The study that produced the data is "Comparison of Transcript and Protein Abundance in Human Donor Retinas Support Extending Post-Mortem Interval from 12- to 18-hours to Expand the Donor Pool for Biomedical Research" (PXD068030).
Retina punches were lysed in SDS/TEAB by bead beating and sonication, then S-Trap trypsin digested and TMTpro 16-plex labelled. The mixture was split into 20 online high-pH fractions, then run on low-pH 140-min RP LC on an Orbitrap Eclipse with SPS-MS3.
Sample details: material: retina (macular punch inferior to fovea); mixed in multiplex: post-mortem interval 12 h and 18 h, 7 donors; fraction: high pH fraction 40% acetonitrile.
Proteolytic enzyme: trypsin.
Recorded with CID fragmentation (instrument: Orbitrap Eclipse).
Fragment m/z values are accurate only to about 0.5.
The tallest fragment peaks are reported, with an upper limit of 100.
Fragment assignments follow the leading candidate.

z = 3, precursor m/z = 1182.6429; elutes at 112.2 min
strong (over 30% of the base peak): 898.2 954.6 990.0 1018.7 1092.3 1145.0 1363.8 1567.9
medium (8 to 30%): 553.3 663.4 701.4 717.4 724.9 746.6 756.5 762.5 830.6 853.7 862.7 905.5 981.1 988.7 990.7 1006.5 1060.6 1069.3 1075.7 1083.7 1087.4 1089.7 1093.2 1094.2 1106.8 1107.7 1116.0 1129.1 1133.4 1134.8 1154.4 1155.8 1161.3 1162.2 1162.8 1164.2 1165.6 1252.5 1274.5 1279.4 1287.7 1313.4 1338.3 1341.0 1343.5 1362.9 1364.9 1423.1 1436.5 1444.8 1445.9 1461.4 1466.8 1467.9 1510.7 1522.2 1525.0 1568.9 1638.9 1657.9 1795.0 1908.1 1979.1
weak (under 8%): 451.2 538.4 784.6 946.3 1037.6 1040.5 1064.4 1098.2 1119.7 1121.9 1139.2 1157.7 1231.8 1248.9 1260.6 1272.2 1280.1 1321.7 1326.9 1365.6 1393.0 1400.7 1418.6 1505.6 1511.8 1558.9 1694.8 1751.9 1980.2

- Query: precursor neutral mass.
  Multiplying (m/z − 1.00728) by 3 gives a neutral mass of 3544.907 Da.

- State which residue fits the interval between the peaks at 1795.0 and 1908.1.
  The gap equals 113.1 and corresponds to leucine or isoleucine (L/I), which has a residue mass of 113.1.

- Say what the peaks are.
  - y1, 451.2
- y2, 538.4
- y3, 701.4
- y5, 905.5
- y6, 1006.5
- y7, 1119.7
- y9, 1363.8
- y10, 1510.7
- y11, 1567.9
- y11²⁺, 784.6
- y12, 1638.9
- y13, 1751.9
- y17²⁺, 1040.5
- b2, 553.3
- b11, 1466.8
- b14²⁺, 862.7
- b15, 1795.0
- b15²⁺, 898.2
- b16, 1908.1
- b16²⁺, 954.6
- b17, 1979.1
- b17²⁺, 990.0
- b18²⁺, 1018.7
- b19²⁺, 1092.3
- b25²⁺, 1423.1
- b14-H2O²⁺, 853.7
- b17-H2O²⁺, 981.1
- y9 13C, 1364.9
- b11 13C, 1467.9
- y10 13C, 1511.8
- y11 13C, 1568.9
- b17 13C, 1980.2

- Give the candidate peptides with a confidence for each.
  1) [+304.2071]-TM[+15.9949]PLTSTSLTIGSLALAGM[+15.9949]PFLTGFYSK[+304.2071]	99%